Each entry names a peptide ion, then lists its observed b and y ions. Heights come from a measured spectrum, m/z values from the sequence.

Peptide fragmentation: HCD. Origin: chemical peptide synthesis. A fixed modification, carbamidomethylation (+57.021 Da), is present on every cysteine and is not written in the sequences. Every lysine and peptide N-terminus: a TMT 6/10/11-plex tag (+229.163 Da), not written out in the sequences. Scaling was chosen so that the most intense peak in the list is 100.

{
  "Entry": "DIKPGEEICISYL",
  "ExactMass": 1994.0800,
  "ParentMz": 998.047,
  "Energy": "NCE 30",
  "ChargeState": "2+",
  "peaks": {"295.1652": [5, "y_2"],"345.1971": [10, "b_1"],"382.1973": [1, "y_3"],"458.2812": [4, "b_2"],"495.2813": [1, "y_4"],"549.8316": [7, "b_6++"],"614.3529": [22, "b_7++"],"655.3120": [2, "y_5"],"670.8950": [27, "b_8++"],"750.9103": [100, "b_9++"],"807.4523": [74, "b_10++"],"815.5391": [19, "b_3"],"850.9683": [86, "b_11++"],"932.4999": [23, "b_12++"],"1098.6559": [2, "b_6"],"1180.5554": [6, "y_10"],"1227.6985": [5, "b_7"],"1340.7826": [7, "b_8"],"1500.8132": [3, "b_9"],"1613.8973": [2, "b_10"],"1650.8975": [2, "y_12"]}
}

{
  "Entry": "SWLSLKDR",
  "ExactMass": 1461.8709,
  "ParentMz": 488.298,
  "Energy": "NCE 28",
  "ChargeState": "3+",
  "peaks": {"175.1190": [100, "y_1"],"290.1459": [2, "y_2"],"317.2022": [7, "b_1"],"380.7476": [3, "y_4++"],"424.2636": [4, "y_5++"],"480.8056": [4, "y_6++"],"503.2816": [14, "b_2"],"573.8453": [5, "y_7++"],"587.3734": [12, "b_6++"],"616.3656": [7, "b_3"],"644.8869": [87, "b_7++"],"703.3976": [5, "b_4"]}
}

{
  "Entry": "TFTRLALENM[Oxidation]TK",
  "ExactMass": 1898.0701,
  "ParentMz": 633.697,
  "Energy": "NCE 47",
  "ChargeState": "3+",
  "peaks": {"331.2179": [22, "b_1"],"368.2212": [22, "b_4++"],"376.2757": [100, "y_1"],"424.7632": [5, "b_5++"],"460.2818": [17, "b_6++"],"477.3234": [32, "y_2"],"478.2863": [24, "b_2"],"516.8238": [6, "b_7++"],"579.3340": [13, "b_3"],"581.3451": [18, "b_8++"],"624.3588": [27, "y_3"],"638.3666": [8, "b_9++"],"735.4351": [4, "b_4"],"919.5563": [2, "b_6"],"1161.6830": [2, "b_8"],"1275.7258": [4, "b_9"],"1523.8090": [4, "b_11"]}
}

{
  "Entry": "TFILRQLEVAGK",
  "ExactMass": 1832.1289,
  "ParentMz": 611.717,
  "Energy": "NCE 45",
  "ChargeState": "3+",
  "peaks": {"331.2179": [39, "b_1"],"376.2757": [23, "y_1"],"430.7814": [20, "b_5++"],"433.2972": [58, "y_2"],"478.2863": [78, "b_2"],"494.8107": [6, "b_6++"],"504.3343": [75, "y_3"],"551.3527": [4, "b_7++"],"565.3481": [2, "y_8++"],"591.3704": [100, "b_3"],"603.4027": [38, "y_4"],"615.8740": [24, "b_8++"],"621.8902": [3, "y_9++"],"665.4082": [5, "b_9++"],"678.4323": [3, "y_10++"],"700.9268": [3, "b_10++"],"704.4544": [42, "b_4"],"729.4375": [2, "b_11++"],"732.4453": [23, "y_5"],"751.9664": [4, "y_11++"],"845.5294": [16, "y_6"],"860.5555": [12, "b_5"],"973.5880": [10, "y_7"],"988.6141": [2, "b_6"],"1101.6982": [1, "b_7"],"1129.6891": [1, "y_8"],"1230.7407": [7, "b_8"],"1329.8092": [2, "b_9"],"1457.8678": [1, "b_11"]}
}

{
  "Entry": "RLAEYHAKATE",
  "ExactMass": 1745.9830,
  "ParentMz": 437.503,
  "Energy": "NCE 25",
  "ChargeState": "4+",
  "peaks": {"148.0604": [23, "y_1"],"249.1081": [24, "y_2"],"333.8573": [50, "b_6+++"],"350.2212": [21, "b_4++"],"357.5363": [19, "b_7+++"],"431.7528": [19, "b_5++"],"476.6223": [76, "b_8+++"],"500.2823": [100, "b_6++"],"524.7849": [16, "y_7++"],"533.9839": [29, "b_10+++"],"677.4031": [19, "y_4"],"748.4402": [16, "y_5"]}
}